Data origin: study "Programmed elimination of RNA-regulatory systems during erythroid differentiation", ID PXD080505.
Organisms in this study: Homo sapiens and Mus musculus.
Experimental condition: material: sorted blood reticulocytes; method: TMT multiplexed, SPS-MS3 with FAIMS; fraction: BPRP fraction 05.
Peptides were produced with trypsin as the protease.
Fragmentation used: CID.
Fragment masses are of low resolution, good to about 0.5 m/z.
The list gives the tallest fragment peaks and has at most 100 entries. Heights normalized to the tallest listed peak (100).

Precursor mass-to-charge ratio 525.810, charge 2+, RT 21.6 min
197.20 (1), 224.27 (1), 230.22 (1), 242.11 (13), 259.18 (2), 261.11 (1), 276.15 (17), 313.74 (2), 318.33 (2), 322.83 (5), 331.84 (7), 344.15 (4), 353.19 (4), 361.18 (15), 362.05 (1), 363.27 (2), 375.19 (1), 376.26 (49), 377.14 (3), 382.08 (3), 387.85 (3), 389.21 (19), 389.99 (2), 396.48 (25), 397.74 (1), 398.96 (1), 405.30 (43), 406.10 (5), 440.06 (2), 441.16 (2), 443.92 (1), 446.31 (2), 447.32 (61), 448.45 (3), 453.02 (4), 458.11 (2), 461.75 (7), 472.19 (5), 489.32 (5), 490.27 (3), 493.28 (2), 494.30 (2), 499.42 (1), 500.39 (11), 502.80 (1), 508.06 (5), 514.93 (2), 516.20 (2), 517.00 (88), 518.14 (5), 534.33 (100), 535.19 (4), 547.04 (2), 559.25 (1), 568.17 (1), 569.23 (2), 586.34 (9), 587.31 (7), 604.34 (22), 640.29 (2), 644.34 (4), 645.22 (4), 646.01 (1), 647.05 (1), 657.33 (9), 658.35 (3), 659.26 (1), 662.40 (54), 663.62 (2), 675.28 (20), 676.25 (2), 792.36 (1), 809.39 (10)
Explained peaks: 242.11 (b3), 331.84 (y4^2), 361.18 (a4), 376.26 (y1), 377.14 (y1 M+1), 389.21 (b4), 405.30 (y5^2), 447.32 (y2), 448.45 (y2 M+1), 461.75 (y6^2), 517.00 (p-H2O^2), 534.33 (y3), 535.19 (y3 M+1), 586.34 (b6-H2O), 604.34 (b6), 644.34 (y4-H2O), 657.33 (b7-H2O), 662.40 (y4), 675.28 (b7), 676.25 (b7 M+1), 809.39 (y5)
Potential peptides:
1. AGIFQSAK[TMT6plex]	firm, 99%
Calculated mass: 1049.6072 Da; Cleavages seen: 6 of 7; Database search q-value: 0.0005; Taxon: Mus musculus; Measured neutral mass: 1049.605 Da